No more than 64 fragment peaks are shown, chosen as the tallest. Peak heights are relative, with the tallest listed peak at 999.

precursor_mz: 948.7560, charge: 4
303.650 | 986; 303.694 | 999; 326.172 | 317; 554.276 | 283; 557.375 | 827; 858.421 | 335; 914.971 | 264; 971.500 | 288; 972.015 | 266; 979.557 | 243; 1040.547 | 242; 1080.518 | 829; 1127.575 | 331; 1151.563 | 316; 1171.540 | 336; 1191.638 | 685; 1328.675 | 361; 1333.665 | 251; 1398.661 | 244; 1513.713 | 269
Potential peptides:
1. ALNELEKEISPLDLDAVIISHYHPDHVADLGVLR: 0.60
Ions assigned: 554.276 -> int PLDLD; 557.375 -> y5; 858.421 -> y15^2; 914.971 -> y16^2; 971.500 -> y17^2; 979.557 -> y9; 1040.547 -> b9; 1127.575 -> b10; 1191.638 -> y11; 1328.675 -> y12

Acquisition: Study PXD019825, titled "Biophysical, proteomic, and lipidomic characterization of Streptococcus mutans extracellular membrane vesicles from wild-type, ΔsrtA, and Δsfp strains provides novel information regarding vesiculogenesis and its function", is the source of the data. The sample was obtained from Streptococcus mutans serotype C. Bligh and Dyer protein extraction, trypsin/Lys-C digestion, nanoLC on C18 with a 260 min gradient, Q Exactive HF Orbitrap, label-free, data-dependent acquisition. Recorded for this sample: material: cytoplasmic membrane; medium: Terleckyj defined medium; genotype: wild type. Digestion was done with trypsin. The instrument was Q Exactive HF.